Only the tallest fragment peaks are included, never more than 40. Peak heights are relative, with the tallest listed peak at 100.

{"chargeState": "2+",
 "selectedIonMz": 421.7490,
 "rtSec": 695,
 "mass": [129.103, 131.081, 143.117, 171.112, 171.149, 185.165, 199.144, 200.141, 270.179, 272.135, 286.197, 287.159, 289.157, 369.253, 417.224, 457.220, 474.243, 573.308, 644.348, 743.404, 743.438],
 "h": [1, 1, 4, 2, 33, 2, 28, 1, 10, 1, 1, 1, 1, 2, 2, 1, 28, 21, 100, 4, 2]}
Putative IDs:
1. VVAVGQGGR | 99%
Mods: none
Chemical formula: C35H63N13O11
Calculated monoisotopic mass: 841.4770 Da
Precursor mass error: +7.6 ppm
Bonds covered: 6 of 8
Peak labels: 644.348 is y7; 171.149 is a2; 199.144 is b2; 474.243 is y5; 573.308 is y6; 270.179 is b3; 143.117 is internal-VA-CO; 743.404 is y8; 369.253 is b4; 171.112 is internal-VA; 417.224 is y4; 289.157 is y3; 457.220 is y5-NH3; 272.135 is y3-NH3; 287.159 is y6²⁺

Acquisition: This one is from Cannabis sativa. About 50 mg hypocotyl lysed (PreOmics iST), homogenized, sequentially extracted into 3 cell wall protein fractions, Bradford quantified, 50 µg digested (iST); nanoLC (Eksigent NanoLC-425) coupled to TripleTOF 6600+. The sample: material: hypocotyl; treatment: cadmium + silicon. The protease used was trypsin. MS instrument: TripleTOF 6600 | fragmentation: CID.